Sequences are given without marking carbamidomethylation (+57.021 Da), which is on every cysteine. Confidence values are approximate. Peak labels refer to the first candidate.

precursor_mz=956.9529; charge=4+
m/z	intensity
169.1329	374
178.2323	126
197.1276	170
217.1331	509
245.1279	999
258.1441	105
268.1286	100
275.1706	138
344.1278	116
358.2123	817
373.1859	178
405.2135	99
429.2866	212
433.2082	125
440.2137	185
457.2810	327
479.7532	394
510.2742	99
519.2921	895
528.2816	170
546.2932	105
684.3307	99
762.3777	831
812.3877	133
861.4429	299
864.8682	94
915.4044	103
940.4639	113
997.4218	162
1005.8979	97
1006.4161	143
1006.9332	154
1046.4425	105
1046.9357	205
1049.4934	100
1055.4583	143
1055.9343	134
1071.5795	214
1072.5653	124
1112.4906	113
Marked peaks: 275.1706: y(2) +QK | 519.2921: y(4) +PF | 762.3777: y(7) +GGE | 861.4429: y(8) +V | 479.7532: y(9)^2+ +P | 1071.5795: y(10) +I | 433.2082: b(4) | 546.2932: b(5) +I | 405.2135: y(3)-NH3 | 268.1286: b(3)-H2O | 528.2816: b(5)-H2O | 258.1441: a(3) | 344.1278: int. PMD | 358.2123: int. PFI | 373.1859: int. PFQ | 440.2137: int. PVGGE | 457.2810: int. PFIV
Proposed peptide: STPFIVPSS[+79.9663]PTEQGGRKDEPMDMSVIPVGGEPFQK, 35%; or STPFIVPS[+79.9663]SPTEQGGRKDEPMDMSVIPVGGEPFQK, 15%; or STPFIVPSSPTEQGGRKDEPMDMS[+79.9663]VIPVGGEPFQK, 5%; or other, 45%
Precursor neutral mass: 3823.782 Da

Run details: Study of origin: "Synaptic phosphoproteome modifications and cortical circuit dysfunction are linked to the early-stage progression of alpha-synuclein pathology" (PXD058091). The sample was sourced from Mus musculus. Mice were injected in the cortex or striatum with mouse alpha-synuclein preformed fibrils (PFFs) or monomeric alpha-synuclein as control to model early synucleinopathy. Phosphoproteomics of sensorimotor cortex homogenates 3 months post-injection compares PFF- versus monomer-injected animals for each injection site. Conditions of this sample: strain: C57; material: sensorimotor cortex homogenate; treatment: alpha-synuclein preformed fibrils; time: 3 months post-injection; extract: phosphopeptide enrichment (PolyMAC). The peptides come from proteins digested with trypsin. Setup: Orbitrap Fusion Lumos, HCD.